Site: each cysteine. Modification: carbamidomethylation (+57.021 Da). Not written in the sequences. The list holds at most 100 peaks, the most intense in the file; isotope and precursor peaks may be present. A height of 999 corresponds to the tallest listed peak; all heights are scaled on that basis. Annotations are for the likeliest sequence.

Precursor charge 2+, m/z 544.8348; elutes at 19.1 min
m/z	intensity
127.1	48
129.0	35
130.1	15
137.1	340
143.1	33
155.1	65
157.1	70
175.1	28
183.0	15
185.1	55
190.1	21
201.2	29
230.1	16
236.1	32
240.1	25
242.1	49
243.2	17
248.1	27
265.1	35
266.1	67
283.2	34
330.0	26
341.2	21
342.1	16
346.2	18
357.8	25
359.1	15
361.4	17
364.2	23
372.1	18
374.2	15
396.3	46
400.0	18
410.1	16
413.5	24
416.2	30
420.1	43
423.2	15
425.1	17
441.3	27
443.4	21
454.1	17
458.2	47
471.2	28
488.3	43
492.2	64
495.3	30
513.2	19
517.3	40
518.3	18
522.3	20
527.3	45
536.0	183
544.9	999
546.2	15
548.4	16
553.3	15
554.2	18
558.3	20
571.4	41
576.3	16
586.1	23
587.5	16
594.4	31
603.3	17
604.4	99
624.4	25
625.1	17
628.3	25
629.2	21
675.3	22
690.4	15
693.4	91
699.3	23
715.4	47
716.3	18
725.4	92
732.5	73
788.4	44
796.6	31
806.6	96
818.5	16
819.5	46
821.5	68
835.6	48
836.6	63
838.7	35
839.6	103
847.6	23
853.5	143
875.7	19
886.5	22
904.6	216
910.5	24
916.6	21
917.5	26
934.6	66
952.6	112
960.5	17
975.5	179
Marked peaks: y1 +K[Label:13C(6)15N(2)] 155.1, y2 +Q 283.2, y3 +L 396.3, y4 +V 495.3, y5 +E 624.4, y6 +T 725.4, y7 +Q 853.5, y8 +V 952.6, b5 594.4, b6 +V 693.4, b7 +L 806.6, b8 +Q 934.6, y1-H2O 137.1, y2-H2O 265.1, b3-H2O 346.2, b5-H2O 576.3, b6-H2O 675.3, b7-H2O 788.4, b8-H2O 916.6, b8-NH3 917.5, precursor-H2O++ 536.0
Putative peptide: K[Label:13C(6)15N(2)]VQTEVLQK[Label:13C(6)15N(2)]
Confidence: 99%
Modified residues: a heavy SILAC label on K1 and a heavy SILAC label on K9
Formula: C35[13C]12H85N9[15N]4O15
Monoisotopic mass: 1087.6572 Da
Precursor mass error: -2.0 ppm
Cleavages seen: 8 of 8
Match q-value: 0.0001
Protein's organism: Homo sapiens
Order taken from the database: none

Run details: The sample under study is from Homo sapiens. The sample: strain: HEK293 Flp-In T-REx; material: whole cell lysate; medium: SILAC DMEM high glucose with 10% dialyzed FBS; time: 72 h after siRNA transfection; silac mix: TRABD siRNA versus non-targeting siRNA. Cleaved with trypsin. The instrument in this experiment was Orbitrap Ascend; ions were fragmented by HCD. Fragments were measured at unit resolution, so match them within 0.5 m/z.